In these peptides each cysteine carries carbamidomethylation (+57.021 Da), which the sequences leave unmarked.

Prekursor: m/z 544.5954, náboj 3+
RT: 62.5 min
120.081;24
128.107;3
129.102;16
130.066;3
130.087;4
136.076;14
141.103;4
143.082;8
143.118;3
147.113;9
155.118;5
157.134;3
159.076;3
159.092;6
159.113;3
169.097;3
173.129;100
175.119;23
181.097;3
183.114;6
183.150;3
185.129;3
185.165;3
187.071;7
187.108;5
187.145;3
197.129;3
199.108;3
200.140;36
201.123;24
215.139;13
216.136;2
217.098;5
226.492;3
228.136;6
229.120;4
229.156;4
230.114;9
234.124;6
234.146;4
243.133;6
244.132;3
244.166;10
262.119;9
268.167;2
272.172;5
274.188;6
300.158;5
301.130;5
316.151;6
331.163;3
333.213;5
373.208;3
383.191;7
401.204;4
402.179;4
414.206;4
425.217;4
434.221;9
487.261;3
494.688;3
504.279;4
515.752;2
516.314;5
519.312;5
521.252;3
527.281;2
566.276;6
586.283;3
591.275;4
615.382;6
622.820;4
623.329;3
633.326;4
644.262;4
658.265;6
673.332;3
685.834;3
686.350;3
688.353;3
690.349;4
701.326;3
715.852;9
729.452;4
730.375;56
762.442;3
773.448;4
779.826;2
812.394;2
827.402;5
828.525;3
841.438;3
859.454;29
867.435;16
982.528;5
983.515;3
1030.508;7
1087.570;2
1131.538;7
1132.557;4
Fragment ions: 120.08 -> imm F | 175.12 -> y1+ | 234.12 -> a2+ | 262.12 -> b2+ | 414.21 -> y7++ | 521.25 -> b9++ | 591.28 -> b5+ | 685.83 -> y12++ | 690.35 -> y6+ | 827.40 -> y7+
Interpretation: NFSLEDVHVEGTER
Estimated confidence: 90%
Mods: none
Chemical formula: C69H106N20O26
Monoisotopic mass: 1630.7587 Da
Precursor error: +3.5 ppm
Share of listed intensity explained: 11%
Cleavages seen: 6 of 13
Residues the ladder does not order: N1-F2, S3-E5, D6-V7, E10-E13

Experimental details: This one is from Sporothrix sp. Proteolysis was carried out with trypsin. MS instrument: Orbitrap Exploris 480 | fragmentation: HCD.